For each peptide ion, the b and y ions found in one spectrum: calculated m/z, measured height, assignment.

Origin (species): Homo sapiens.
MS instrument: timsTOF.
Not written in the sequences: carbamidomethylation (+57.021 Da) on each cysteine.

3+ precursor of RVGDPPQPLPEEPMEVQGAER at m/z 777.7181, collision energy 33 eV
375.698 89 b7(2+)
424.225 34 b8(2+)
428.225 49 b4
432.220 35 y4
480.767 57 b9(2+)
508.745 37 y9(2+)
525.278 58 b5
560.279 41 y5
573.266 19 y10(2+)
622.331 18 b6
659.347 37 y6
686.314 98 y12(2+)
750.389 100 b7
791.383 56 y14(2+)
836.904 31 b15(2+)
847.442 26 b8
919.430 16 y8
952.465 45 y17(2+)
960.526 18 b9
1016.483 34 y9
1038.489 24 y19(2+)
1145.526 30 y10
1186.621 20 b11
1315.664 24 b12
1371.621 18 y12

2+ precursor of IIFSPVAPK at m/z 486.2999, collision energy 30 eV
244.166 83 y2
315.203 100 y3
374.244 76 b3
414.271 40 y4
511.324 92 y5
598.356 41 y6
657.397 50 b6
728.434 37 b7
745.424 91 y7
858.508 78 y8

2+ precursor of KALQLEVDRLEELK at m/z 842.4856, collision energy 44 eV
441.282 58 b4
554.366 48 b5
782.477 59 b7
787.467 100 y6
897.504 84 b8
902.494 23 y7
1001.563 20 y8
1130.605 61 y9
1243.689 20 y10
1295.732 88 b11

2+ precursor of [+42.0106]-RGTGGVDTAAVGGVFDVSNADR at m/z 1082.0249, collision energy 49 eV
471.231 87 b5
661.326 100 y6
776.353 88 y7
857.411 57 b9
1027.517 76 b11
1084.538 40 b12
1235.601 60 y12
1478.723 76 y15